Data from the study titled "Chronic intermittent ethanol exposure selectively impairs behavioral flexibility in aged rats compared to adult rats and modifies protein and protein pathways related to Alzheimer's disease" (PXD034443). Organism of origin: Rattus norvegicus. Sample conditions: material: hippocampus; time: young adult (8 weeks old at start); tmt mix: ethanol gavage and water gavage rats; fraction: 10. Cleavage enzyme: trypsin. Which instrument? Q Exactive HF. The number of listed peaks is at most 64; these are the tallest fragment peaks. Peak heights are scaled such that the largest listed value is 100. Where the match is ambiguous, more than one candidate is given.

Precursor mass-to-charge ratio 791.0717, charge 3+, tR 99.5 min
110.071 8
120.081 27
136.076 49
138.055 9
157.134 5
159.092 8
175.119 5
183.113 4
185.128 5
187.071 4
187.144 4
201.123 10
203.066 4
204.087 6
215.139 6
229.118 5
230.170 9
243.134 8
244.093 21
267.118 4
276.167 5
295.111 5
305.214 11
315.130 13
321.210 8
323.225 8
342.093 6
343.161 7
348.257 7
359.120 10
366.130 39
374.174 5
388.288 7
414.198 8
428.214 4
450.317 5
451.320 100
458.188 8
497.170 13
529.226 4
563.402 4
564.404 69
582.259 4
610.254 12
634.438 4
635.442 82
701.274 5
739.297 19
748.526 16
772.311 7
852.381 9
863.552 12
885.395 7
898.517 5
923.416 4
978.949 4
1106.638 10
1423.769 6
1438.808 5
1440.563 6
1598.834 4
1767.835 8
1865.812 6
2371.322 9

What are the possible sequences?
SDYMLEIADQVDQDIALK[+304.2071]
Confidence: near certain
Other possibilities: none in contention

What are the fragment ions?
* 136.076 = imm Y
* 157.134 = int(IA-CO)
* 185.128 = int(IA)
* 187.071 = int(AD)
* 201.123 = int(DI-CO)
* 203.066 = b2
* 215.139 = int(LE-CO)
* 229.118 = int(DI)
* 243.134 = int(LE)
* 244.093 = int(DQ)
* 267.118 = int(YM-CO)
* 295.111 = int(YM)
* 305.214 = intact tag
* 315.130 = int(ADQ)
* 343.161 = int(DQV)
* 359.120 = int(DQD)
* 366.130 = b3
* 374.174 = int(MLE)
* 414.198 = int(ADQV)
* 428.214 = int(IADQ)
* 451.320 = y1
* 458.188 = int(DQVD)
* 497.170 = b4
* 564.404 = y2
* 582.259 = a5
* 610.254 = b5
* 635.442 = y3
* 739.297 = b6
* 748.526 = y4
* 852.381 = b7
* 863.552 = y5
* 923.416 = b8
* 1106.638 = y7